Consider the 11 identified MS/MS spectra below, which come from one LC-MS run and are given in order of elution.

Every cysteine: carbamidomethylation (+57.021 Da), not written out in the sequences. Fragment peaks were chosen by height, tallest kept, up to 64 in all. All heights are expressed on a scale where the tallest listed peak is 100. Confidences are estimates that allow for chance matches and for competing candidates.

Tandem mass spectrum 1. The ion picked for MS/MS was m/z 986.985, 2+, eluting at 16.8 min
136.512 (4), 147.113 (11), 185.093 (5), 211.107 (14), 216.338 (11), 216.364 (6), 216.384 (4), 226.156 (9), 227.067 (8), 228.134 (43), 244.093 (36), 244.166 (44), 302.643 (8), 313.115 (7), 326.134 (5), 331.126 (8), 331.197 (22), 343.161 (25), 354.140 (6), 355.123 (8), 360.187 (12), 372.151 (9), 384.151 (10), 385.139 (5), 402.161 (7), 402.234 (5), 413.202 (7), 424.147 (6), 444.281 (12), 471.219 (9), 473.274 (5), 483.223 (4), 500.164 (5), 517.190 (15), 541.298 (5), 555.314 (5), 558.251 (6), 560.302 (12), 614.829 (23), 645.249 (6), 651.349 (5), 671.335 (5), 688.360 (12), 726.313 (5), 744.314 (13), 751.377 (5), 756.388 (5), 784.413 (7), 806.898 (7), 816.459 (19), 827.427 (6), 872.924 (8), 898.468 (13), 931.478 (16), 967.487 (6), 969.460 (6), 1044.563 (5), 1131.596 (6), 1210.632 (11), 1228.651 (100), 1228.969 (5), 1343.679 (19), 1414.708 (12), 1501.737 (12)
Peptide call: VQDQSADPSIDKQSAASPK at M+1
Certainty: 0.99
Modified residues: none; Monoisotopic mass: 1970.9545 Da; Explained intensity: 75%; Bonds covered: 17 of 18
Annotation: y1 147.113 | int. PS 185.093 | b2-NH3 211.107 | y2-H2O 226.156 | b2 228.134 | int. QD 244.093 | y2 244.166 | int. DQS-H2O 313.115 | b3-NH3 326.134 | int. DQS 331.126 | y3 331.197 | b3 343.161 | int. QDQ 372.151 | int. DQSA 402.161 | y4 402.234 | int. DPSI 413.202 | b4 471.219 | y5 473.274 | int. PSIDK 541.298 | b5 558.251 | y6 560.302 | y12²⁺ 614.829 | y7-NH3 671.335 | y7 688.360 | b7-H2O 726.313 | b7 744.314 | y15²⁺ 751.377 | y16-NH3²⁺ 806.898 | y8 816.459 | y17²⁺ 872.924 | y9 931.478 | y10 1044.563 | y11 1131.596 | y12-H2O 1210.632 | y12 1228.651 | y13 1343.679 | y14 1414.708 | y15 1501.737

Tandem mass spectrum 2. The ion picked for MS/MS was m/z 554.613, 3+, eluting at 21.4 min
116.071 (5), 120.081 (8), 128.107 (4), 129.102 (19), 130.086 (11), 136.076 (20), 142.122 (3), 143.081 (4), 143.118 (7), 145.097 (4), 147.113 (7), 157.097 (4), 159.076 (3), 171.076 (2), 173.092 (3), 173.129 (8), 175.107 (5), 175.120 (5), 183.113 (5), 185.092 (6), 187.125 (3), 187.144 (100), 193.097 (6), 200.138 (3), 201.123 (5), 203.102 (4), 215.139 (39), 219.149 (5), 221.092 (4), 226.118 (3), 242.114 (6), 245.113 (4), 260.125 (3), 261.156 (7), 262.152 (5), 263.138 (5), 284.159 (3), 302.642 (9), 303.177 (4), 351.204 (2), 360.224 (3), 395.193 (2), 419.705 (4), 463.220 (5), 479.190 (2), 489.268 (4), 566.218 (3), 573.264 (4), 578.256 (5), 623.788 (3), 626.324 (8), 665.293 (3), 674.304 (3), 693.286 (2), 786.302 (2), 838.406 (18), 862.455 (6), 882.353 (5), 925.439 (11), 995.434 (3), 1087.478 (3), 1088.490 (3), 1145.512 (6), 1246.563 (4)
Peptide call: TLVTTGYSPDHEVNK at M+1
Certainty: 0.99
Modified residues: none; Monoisotopic mass: 1659.8104 Da; Explained intensity: 74%; Bonds covered: 12 of 14
Annotation: y1-H2O 129.102 | y1-NH3 130.086 | Imm-Y 136.076 | y1 147.113 | int. SP-CO 157.097 | int. TG 159.076 | int. VT-CO 173.129 | int. TT-CO 175.107 | int. VT-H2O 183.113 | int. SP 185.092 | a2 187.144 | int. GY-CO 193.097 | int. VT 201.123 | int. TT 203.102 | b2 215.139 | int. GY 221.092 | int. TTG-H2O 242.114 | int. TTG 260.125 | y2 261.156 | y3 360.224 | y7²⁺ 419.705 | y8²⁺ 463.220 | int. PDHE 479.190 | y4 489.268 | y10²⁺ 573.264 | int. PDHEV 578.256 | y11²⁺ 623.788 | y5 626.324 | y12²⁺ 674.304 | y7 838.406 | y8 925.439 | y9 1088.490 | y10 1145.512 | y11 1246.563

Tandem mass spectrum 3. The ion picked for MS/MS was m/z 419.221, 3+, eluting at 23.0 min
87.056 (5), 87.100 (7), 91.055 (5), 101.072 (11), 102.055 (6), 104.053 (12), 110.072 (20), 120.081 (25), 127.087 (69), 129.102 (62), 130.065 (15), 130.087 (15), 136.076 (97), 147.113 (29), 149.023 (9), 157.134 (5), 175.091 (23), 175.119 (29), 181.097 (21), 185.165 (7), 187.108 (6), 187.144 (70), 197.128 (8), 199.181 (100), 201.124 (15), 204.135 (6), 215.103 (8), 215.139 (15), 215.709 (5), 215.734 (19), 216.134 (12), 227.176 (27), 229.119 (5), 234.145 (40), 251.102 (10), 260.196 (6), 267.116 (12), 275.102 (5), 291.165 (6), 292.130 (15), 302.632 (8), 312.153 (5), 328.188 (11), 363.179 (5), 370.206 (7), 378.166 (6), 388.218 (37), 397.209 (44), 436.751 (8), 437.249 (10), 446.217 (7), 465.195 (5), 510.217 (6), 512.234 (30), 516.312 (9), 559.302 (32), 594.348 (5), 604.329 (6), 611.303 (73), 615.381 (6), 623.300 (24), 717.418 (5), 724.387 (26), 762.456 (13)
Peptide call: AMYQFVKPSGK
Certainty: 0.99
Modified residues: none; Monoisotopic mass: 1254.6431 Da; Explained intensity: 31%; Bonds covered: 7 of 10
Annotation: Imm-Q 101.072 | Imm-M 104.053 | Imm-F 120.081 | y1-H2O 129.102 | y1-NH3 130.087 | Imm-Y 136.076 | y1 147.113 | a2 175.091 | y2-NH3 187.108 | y2 204.135 | y3 291.165 | y4-H2O 370.206 | y4 388.218 | y8-H2O²⁺ 436.751 | y8-NH3²⁺ 437.249 | y5 516.312 | y6 615.381 | y7 762.456

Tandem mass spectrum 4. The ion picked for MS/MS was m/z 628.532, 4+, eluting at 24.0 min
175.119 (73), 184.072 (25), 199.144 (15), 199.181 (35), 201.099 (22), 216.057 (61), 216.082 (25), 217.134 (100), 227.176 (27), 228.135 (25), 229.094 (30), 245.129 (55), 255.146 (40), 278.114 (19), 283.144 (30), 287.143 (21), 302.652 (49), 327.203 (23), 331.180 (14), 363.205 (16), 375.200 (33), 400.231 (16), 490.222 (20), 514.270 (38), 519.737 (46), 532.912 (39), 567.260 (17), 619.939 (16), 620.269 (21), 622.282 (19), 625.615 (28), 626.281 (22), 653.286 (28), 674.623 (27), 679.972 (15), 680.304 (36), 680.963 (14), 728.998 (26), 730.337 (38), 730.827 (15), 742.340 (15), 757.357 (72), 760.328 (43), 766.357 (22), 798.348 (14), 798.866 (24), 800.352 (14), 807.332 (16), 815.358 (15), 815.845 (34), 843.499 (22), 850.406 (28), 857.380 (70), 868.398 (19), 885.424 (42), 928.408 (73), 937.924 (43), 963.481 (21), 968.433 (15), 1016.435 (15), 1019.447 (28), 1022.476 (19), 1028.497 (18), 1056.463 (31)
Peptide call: GGGGPFYGGIQHDMNHQENGGPQR at M+1
Certainty: 0.99
Modified residues: none; Monoisotopic mass: 2509.0942 Da; Explained intensity: 34%; Bonds covered: 12 of 23
Annotation: y1 175.119 | a4 201.099 | int. GGI 228.135 | b4 229.094 | int. YGG 278.114 | y3 400.231 | y5 514.270 | b13²⁺ 622.282 | y17³⁺ 625.615 | y18³⁺ 679.972 | y18³⁺ 13C 680.304 | y19³⁺ 728.998 | y7 757.357 | y13²⁺ 760.328 | y14-H2O²⁺ 815.358 | y14-NH3²⁺ 815.845 | y8-NH3 868.398 | y8 885.424 | y17²⁺ 937.924 | y18²⁺ 1019.447 | y9 1022.476

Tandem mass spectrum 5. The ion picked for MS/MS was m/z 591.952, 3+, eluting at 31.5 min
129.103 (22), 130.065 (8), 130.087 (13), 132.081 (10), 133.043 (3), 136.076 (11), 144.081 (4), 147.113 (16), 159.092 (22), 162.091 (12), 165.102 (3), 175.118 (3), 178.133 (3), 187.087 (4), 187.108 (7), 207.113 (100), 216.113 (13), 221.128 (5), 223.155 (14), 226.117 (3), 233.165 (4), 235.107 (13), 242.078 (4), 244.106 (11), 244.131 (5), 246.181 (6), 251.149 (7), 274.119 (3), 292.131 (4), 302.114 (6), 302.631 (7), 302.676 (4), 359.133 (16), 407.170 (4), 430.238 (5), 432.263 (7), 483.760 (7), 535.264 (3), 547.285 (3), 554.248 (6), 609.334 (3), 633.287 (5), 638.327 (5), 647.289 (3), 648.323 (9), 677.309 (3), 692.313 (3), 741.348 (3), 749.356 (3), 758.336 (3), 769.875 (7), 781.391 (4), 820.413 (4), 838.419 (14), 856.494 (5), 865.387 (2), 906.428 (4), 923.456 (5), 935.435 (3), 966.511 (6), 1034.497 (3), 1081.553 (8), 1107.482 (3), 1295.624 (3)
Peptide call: SFGWDVDKGPHDWVK at M+1
Certainty: 0.99
Modified residues: none; Monoisotopic mass: 1771.8318 Da; Explained intensity: 66%; Bonds covered: 11 of 14
Annotation: y1-H2O 129.103 | y1-NH3 130.087 | y1 147.113 | Imm-W 159.092 | a2 207.113 | int. GW-CO 216.113 | b2 235.107 | int. GW 244.106 | int. DK 244.131 | y2 246.181 | b3-H2O 274.119 | b3 292.131 | int. WD 302.114 | int. GWD 359.133 | int. GPHD 407.170 | y3 432.263 | y8²⁺ 483.760 | y4 547.285 | y11²⁺ 648.323 | b6 692.313 | y12²⁺ 741.348 | y13²⁺ 769.875 | y6 781.391 | y7-H2O 820.413 | y7 838.419 | b8 935.435 | y8 966.511 | y9 1081.553 | y11 1295.624

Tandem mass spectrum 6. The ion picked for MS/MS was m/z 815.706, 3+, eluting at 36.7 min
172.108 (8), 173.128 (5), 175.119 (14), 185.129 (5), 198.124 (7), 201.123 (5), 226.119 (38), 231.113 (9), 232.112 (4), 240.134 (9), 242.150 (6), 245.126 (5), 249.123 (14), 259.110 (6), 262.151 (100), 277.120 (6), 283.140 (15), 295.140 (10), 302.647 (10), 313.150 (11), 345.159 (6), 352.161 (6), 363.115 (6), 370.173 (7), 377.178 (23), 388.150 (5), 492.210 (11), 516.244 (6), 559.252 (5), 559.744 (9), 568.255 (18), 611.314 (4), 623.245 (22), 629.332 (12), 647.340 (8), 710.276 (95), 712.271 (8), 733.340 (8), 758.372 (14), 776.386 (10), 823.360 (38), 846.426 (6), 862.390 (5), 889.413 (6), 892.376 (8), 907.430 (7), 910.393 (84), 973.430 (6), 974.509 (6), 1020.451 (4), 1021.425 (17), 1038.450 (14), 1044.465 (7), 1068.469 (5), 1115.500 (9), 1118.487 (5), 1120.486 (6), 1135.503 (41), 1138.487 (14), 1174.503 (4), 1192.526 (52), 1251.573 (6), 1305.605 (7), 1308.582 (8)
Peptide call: EFEKLEMCALGPQSLSMDDSR at M+2
Certainty: 0.99
Modified residues: only the fixed ones; Monoisotopic mass: 2442.0865 Da; Explained intensity: 86%; Bonds covered: 16 of 20
Annotation: int. SL-CO 173.128 | y1 175.119 | int. AL 185.129 | int. PQ-CO 198.124 | int. SL 201.123 | int. PQ 226.119 | int. ALG 242.150 | y2-NH3 245.126 | a2 249.123 | b2-H2O 259.110 | y2 262.151 | b2 277.120 | int. GPQ 283.140 | int. PQS-H2O 295.140 | int. PQS 313.150 | int. CAL 345.159 | int. MCA 363.115 | int. GPQS 370.173 | y3 377.178 | b3-H2O 388.150 | y4 492.210 | b4-H2O 516.244 | y10-H2O²⁺ 559.252 | y10-NH3²⁺ 559.744 | y10²⁺ 568.255 | y5 623.245 | b5-H2O 629.332 | b5 647.340 | y6 710.276 | b6-H2O 758.372 | b6 776.386 | y7 823.360 | b7-H2O 889.413 | y8-H2O 892.376 | b7 907.430 | y8 910.393 | y9-NH3 1021.425 | y9 1038.450 | y10-NH3 1118.487 | b9-H2O 1120.486 | y10 1135.503 | b9 1138.487 | y11 1192.526 | b10 1251.573 | y12 1305.605

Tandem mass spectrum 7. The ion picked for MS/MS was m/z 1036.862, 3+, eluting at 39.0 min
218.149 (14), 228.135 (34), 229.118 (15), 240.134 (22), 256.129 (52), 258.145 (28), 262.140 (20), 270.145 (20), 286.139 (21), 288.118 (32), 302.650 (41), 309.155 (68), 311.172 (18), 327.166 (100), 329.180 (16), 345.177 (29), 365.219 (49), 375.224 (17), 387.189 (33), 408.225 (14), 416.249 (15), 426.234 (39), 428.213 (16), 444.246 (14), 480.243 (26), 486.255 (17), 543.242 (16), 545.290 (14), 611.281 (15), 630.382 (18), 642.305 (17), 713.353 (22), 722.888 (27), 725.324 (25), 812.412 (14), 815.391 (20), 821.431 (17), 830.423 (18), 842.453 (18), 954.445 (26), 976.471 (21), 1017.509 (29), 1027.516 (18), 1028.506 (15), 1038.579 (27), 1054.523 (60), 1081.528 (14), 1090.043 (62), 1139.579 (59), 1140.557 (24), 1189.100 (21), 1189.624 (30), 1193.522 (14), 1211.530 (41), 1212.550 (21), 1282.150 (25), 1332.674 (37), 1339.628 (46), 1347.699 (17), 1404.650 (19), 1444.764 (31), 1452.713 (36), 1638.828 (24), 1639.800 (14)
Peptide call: AVSSVTGEVVAGVQNASVIKEQTQNMDFAK at M+1
Certainty: 0.99
Modified residues: none; Monoisotopic mass: 3106.5605 Da; Explained intensity: 63%; Bonds covered: 19 of 29
Annotation: y2 218.149 | int. VQ 228.135 | int. EV 229.118 | b3-H2O 240.134 | b3 258.145 | int. GEV 286.139 | int. TGE 288.118 | b4-H2O 327.166 | b4 345.177 | y3 365.219 | int. VTGE 387.189 | a5 416.249 | b5-H2O 426.234 | b5 444.246 | y4 480.243 | b6 545.290 | y5 611.281 | b8-H2O 713.353 | y6 725.324 | b9-H2O 812.412 | b9 830.423 | y8 954.445 | y17²⁺ 976.471 | y18-NH3²⁺ 1017.509 | y19²⁺ 1054.523 | y20-NH3²⁺ 1081.528 | y20²⁺ 1090.043 | y21²⁺ 1139.579 | y22²⁺ 1189.100 | y10-H2O 1193.522 | y10 1211.530 | y24²⁺ 1282.150 | y25²⁺ 1332.674 | y11 1339.628 | y12 1452.713 | y14 1638.828

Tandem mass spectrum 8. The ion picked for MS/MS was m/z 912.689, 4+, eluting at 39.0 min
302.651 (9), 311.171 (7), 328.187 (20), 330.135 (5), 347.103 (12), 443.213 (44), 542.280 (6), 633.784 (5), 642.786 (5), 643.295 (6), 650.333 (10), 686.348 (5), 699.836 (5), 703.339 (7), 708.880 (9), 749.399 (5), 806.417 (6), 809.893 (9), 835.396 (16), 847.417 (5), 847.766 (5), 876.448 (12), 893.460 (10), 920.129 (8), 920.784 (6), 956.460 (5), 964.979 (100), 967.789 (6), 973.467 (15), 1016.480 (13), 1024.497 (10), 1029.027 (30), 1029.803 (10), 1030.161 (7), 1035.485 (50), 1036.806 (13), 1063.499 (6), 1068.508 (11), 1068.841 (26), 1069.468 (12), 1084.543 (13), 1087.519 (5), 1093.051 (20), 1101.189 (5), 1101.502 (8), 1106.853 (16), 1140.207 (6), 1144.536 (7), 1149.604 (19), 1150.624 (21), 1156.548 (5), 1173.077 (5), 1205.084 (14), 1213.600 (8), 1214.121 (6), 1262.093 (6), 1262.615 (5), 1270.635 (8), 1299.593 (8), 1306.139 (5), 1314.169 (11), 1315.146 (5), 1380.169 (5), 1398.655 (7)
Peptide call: DVLDVGECMSNQLQKPNVNVGERLDEEATVMR at M+2
Certainty: 0.95
Modified residues: only the fixed ones; Monoisotopic mass: 3644.7233 Da; Explained intensity: 64%; Bonds covered: 17 of 31
Annotation: int. PNV 311.171 | b3 328.187 | int. GEC 347.103 | b4 443.213 | b5 542.280 | y18³⁺ 686.348 | y12²⁺ 703.339 | y14²⁺ 809.893 | y7 835.396 | y23³⁺ 876.448 | y24³⁺ 920.129 | y17-NH3²⁺ 956.460 | y17²⁺ 964.979 | y25³⁺ 973.467 | y26³⁺ 1016.480 | y18²⁺ 1029.027 | y27³⁺ 1035.485 | y9 1063.499 | y28³⁺ 1068.508 | y28³⁺ 13C 1068.841 | y19-NH3²⁺ 1084.543 | y19²⁺ 1093.051 | y29³⁺ 1106.853 | y30³⁺ 1144.536 | y20²⁺ 1149.604 | y22²⁺ 1270.635 | y23²⁺ 1314.169

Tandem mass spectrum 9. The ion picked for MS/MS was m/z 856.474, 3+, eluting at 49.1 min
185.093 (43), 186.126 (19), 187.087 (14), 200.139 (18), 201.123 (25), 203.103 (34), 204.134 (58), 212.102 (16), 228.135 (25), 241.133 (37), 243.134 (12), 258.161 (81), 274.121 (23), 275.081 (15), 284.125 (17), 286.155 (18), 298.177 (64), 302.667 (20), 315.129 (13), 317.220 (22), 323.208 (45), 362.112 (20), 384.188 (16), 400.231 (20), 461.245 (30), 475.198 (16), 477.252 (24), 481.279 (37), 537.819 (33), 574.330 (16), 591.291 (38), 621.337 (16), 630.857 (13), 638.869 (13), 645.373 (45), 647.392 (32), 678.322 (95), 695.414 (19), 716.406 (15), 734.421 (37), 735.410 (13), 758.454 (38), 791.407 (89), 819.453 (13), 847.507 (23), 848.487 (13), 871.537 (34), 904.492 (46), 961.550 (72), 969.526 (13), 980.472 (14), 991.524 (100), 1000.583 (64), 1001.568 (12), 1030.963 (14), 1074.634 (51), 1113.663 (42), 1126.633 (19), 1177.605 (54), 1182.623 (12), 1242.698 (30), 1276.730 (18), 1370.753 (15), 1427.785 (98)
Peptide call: TTIPPKPNISLNLWSILSNCIGK at M+1
Certainty: 0.98
Modified residues: only the fixed ones; Monoisotopic mass: 2565.3989 Da; Explained intensity: 41%; Bonds covered: 11 of 22
Annotation: b2-H2O 185.093 | y2-H2O 186.126 | b2 203.103 | y2 204.134 | b3-H2O 298.177 | y3 317.220 | int. PPK 323.208 | int. SNC 362.112 | int. LSNC 475.198 | y4 477.252 | y5 591.291 | b12²⁺ 638.869 | int. PPKPNI 647.392 | y6 678.322 | b13²⁺ 695.414 | y7 791.407 | y8 904.492 | y9 991.524 | y10 1177.605 | b12 1276.730

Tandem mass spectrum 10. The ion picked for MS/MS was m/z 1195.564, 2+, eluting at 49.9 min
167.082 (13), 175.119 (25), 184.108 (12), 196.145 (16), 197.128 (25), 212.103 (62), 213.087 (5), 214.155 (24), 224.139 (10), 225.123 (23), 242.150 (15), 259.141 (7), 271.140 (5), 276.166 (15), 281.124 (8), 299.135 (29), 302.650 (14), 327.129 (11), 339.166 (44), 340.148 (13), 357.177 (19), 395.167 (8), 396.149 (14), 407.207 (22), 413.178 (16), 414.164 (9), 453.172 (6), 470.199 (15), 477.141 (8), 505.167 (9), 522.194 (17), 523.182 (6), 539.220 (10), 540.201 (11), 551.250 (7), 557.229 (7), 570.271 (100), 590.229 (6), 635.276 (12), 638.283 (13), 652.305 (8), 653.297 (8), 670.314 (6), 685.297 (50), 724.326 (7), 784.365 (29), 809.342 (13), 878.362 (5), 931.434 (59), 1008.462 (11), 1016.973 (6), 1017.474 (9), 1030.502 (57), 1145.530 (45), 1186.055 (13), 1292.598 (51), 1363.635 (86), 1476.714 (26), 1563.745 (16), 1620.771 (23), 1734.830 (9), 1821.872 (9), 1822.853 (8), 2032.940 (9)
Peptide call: QLDPNSNGSIAFDVFVDYMTR at M+1
Certainty: 0.99
Modified residues: none; Monoisotopic mass: 2388.1056 Da; Explained intensity: 81%; Bonds covered: 17 of 20
Annotation: y1 175.119 | int. PN-CO 184.108 | int. PN 212.103 | int. DP 213.087 | a2 214.155 | b2-H2O 224.139 | b2-NH3 225.123 | b2 242.150 | y2-NH3 259.141 | y2 276.166 | int. PNS-H2O 281.124 | int. PNS 299.135 | int. DPN 327.129 | b3-H2O 339.166 | b3-NH3 340.148 | b3 357.177 | y3 407.207 | int. PNSN 413.178 | int. DPNS 414.164 | int. PNSNG 470.199 | b5-NH3 551.250 | int. PNSNGS 557.229 | y4 570.271 | b6-NH3 638.283 | y5 685.297 | y6 784.365 | b8-NH3 809.342 | y7 931.434 | y18²⁺ 1016.973 | y18²⁺ 13C 1017.474 | y8 1030.502 | y9 1145.530 | precursor-H2O²⁺ 1186.055 | y10 1292.598 | y11 1363.635 | y12 1476.714 | y13 1563.745 | y14 1620.771 | y15 1734.830 | y18 2032.940

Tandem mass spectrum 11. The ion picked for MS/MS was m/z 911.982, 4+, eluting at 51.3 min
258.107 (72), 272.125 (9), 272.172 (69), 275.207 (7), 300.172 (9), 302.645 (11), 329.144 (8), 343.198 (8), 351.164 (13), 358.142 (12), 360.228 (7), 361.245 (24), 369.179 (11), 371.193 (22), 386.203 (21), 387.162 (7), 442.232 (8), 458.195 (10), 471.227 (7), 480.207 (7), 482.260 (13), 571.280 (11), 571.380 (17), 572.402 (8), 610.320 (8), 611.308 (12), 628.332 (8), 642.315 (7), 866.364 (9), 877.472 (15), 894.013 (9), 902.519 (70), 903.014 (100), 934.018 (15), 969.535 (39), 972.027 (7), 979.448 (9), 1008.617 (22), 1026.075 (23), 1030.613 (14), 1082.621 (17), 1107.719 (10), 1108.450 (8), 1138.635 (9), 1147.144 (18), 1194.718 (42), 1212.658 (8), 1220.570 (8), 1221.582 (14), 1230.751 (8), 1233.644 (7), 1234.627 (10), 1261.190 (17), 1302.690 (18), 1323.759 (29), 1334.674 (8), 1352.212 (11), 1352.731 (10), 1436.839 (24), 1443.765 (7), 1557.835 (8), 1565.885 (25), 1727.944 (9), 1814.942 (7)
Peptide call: DAAIAEAWLVAQESFVKSPDLGDSLDETLALLKK at M+1
Certainty: 0.90
Modified residues: none; Monoisotopic mass: 3642.9033 Da; Explained intensity: 21%; Bonds covered: 15 of 33
Annotation: b3 258.107 | y2 275.207 | a4 343.198 | b4 371.193 | b5 442.232 | b6 571.280 | y5 572.402 | b7 642.315 | y18²⁺ 972.027 | y9 1030.613 | y21²⁺ 1138.635 | y11 1230.751 | y24²⁺ 1302.690 | y25²⁺ 1352.212 | y16 1727.944 | y17 1814.942

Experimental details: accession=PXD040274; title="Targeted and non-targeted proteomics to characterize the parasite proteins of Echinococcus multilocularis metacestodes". The sample was prepared from Echinococcus multilocularis. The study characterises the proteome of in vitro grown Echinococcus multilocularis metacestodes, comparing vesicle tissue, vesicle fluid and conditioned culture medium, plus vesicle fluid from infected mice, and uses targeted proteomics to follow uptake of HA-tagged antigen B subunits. Vesicle tissue lysed in 8 M urea, reduced, alkylated, short SDS-PAGE, lane cut into five slices, in-gel trypsin digestion; nanoLC C18 40-min gradient on Q Exactive, data-dependent top-10 label-free acquisition. The sample: material: metacestode vesicle tissue; method: nanoLC C18, Q Exactive, data-dependent label-free. The protease here was trypsin. How were the ions fragmented? By HCD.